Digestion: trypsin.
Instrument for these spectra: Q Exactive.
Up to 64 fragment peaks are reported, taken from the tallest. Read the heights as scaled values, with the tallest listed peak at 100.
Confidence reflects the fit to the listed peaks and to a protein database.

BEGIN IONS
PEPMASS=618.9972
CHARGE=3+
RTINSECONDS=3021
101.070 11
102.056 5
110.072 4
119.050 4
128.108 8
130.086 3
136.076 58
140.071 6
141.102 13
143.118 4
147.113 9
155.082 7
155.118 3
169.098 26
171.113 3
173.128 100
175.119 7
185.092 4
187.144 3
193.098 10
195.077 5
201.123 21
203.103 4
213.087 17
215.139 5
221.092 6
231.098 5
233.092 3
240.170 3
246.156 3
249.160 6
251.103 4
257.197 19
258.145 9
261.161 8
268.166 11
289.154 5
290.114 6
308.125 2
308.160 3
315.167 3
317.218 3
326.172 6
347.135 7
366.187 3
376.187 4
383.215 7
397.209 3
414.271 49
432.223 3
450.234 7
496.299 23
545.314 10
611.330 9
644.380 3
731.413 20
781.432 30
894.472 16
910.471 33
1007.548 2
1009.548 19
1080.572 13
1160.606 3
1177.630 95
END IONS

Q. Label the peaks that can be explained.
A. y1 (175.119), y2 (246.156), y3 (383.215), y4 (496.299), y5 (611.330), y7 (781.432), y8 (910.471), y9 (1009.548), y10 (1080.572), y11 (1177.630), b2 (201.123), b3 (258.145), y3-NH3 (366.187), y11-NH3 (1160.606), a2 (173.128), internal PA-CO (141.102), internal GL-CO (143.118), internal PA (169.098), internal GL (171.113), internal GY-CO (193.098), internal GY (221.092), internal YS-H2O (233.092), internal YS (251.103), internal GLP (268.166), internal GYS-H2O (290.114), internal GYS (308.125), internal PAVE (397.209), imm E (102.056), imm H (110.072), imm Y (136.076)

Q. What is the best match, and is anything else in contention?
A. TVGYSGLPAVEGLDLHAR
Assignment confidence: almost certain, 99%